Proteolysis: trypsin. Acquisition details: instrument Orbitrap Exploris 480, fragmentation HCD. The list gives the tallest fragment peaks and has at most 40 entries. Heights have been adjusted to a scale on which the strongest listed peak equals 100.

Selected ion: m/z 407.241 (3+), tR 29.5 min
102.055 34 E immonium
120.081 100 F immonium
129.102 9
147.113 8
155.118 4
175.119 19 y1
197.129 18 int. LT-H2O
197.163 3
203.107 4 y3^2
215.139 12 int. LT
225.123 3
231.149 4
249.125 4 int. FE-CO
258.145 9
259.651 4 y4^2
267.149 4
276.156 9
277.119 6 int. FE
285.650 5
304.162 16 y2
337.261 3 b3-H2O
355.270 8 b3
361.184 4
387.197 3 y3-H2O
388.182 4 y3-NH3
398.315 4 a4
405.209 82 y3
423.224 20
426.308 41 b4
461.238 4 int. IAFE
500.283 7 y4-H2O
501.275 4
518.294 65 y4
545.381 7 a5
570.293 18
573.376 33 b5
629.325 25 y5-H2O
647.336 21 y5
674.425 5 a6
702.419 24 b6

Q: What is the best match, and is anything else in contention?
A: KLIAFELTER [0.99]

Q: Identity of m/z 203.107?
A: The ion at m/z 203.107 is y3^2, corresponding to the last 3 residues (TER), charge 2+.